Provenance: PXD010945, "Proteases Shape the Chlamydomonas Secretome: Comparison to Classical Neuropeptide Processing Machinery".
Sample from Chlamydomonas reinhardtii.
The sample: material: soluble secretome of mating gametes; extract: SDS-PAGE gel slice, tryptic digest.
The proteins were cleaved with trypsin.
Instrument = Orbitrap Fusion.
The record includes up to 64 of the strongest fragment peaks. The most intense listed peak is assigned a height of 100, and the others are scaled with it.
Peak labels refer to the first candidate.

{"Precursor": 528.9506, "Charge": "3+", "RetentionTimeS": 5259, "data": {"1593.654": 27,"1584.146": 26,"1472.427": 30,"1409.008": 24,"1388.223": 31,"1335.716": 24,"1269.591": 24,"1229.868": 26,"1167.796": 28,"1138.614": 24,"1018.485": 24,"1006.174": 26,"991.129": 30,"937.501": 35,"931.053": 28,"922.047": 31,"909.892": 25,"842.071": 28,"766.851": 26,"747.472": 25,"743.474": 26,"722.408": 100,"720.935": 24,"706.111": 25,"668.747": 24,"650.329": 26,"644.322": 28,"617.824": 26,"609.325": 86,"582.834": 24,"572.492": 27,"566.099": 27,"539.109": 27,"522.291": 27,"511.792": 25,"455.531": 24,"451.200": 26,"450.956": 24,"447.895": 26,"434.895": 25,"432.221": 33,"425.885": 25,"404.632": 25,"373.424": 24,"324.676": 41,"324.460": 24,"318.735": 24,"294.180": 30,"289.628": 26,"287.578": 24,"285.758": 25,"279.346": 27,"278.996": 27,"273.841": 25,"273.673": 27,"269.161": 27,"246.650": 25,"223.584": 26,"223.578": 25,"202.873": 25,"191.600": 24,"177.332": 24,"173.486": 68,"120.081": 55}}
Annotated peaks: [(294.180, "y(2)"), (522.291, "y(4)"), (609.325, "y(5)"), (722.408, "y(6)"), (937.501, "y(8)"), (324.676, "b(6)^2+"), (432.221, "b(8)^2+"), (120.081, "imm. F")]
Assignment: APHTIQSQLSEVFK, 90%
PTMs: none
Theoretical neutral mass: 1583.8308 Da
Error: -0.5 ppm
Intensity explained: 21%
Bond coverage: 5 of 13
Protein: Importin N-terminal domain-containing protein (CHLRE_13g562450v5, A0A2K3CZ13)
Measured neutral mass: 1583.830 Da
Order not fixed by the main ion series: A1-Q6, S7-Q8, E11-V12, F13-K14